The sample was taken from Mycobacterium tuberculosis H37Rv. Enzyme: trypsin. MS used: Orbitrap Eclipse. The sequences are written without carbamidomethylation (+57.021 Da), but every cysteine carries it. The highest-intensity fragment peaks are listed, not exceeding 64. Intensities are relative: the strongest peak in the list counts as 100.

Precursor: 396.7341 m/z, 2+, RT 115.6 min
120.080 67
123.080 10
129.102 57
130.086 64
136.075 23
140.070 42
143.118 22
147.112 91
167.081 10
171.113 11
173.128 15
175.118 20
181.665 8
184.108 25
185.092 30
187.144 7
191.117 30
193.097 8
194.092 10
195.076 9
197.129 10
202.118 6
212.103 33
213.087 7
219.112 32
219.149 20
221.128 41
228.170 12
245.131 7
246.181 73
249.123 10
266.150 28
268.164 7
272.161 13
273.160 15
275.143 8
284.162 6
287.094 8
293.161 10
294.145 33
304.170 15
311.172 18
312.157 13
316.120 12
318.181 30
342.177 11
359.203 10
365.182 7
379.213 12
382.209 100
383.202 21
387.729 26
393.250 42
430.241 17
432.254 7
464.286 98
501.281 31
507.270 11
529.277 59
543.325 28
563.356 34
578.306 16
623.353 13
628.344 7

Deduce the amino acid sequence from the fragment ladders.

Precursor neutral mass is 791.454 Da (m/z 396.7341, charge state 2+).

y fragments, read from the C-terminus, starting with one water and one proton (19.018):
y1 147.112: +128.094 = K
y2 246.181: +99.069 = V
y3 393.250: +147.069 = F
y4 464.286: +71.036 = A
y5 563.356: +99.070 = V
Interval from the last y ion to the full peptide (MH+): 229.10 = a gap, perhaps Q + T

Combined: <229.10>VAFVK. These steps give only the mass of each gap.

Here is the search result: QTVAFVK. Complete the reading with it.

229.10 Da is QT, whose residues add up to 229.106.
Total: 791.454 Da calculated, 791.454 Da from the precursor.

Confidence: 99%
Peak identities: 120.080 = imm. F, 129.102 = y1-H2O, 130.086 = y1-NH3, 143.118 = int VA-CO, 147.112 = y1, 171.113 = int VA, 191.117 = int AF-CO, 202.118 = a2, 212.103 = b2-H2O, 213.087 = b2-NH3, 219.112 = int AF, 228.170 = y2-H2O, 246.181 = y2, 272.161 = int TVA, 311.172 = b3-H2O, 312.157 = b3-NH3, 318.181 = int VAF, 382.209 = b4-H2O, 387.729 = p-H2O(2+), 393.250 = y3, 464.286 = y4, 529.277 = b5-H2O, 563.356 = y5, 628.344 = b6-H2O